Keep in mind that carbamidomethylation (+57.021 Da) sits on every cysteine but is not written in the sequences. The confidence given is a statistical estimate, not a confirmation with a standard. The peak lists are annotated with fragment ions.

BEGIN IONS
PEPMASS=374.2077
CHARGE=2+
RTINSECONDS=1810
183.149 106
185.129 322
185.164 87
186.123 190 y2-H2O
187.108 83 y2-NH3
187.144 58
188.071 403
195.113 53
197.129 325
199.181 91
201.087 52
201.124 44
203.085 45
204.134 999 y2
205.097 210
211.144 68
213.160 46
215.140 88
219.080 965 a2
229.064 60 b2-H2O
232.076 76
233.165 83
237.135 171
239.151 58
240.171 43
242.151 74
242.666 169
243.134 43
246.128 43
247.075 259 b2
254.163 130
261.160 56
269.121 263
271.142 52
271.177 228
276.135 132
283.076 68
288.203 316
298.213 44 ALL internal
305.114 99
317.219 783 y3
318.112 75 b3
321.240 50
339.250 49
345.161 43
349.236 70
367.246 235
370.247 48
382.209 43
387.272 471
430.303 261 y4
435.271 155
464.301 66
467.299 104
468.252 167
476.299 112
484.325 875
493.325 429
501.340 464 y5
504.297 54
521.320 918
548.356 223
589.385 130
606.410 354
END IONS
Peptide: DMALLGK (high)
Mods: none
Intensity explained: 32%
Bonds covered: 4 of 6

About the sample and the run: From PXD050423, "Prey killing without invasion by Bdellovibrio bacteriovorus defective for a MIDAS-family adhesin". Recorded for this sample: organism: Escherichia coli prey with Bdellovibrio bacteriovorus predator; strain: B. bacteriovorus HD100 Δbd0875 on E. coli S17-1; material: empty bdelloplasts enriched by Percoll gradient; genotype: predator deletion of bd0875 (MIDAS adhesin). Protease for the digest: trypsin. Peptides were fragmented with HCD and the spectra were recorded on Q Exactive.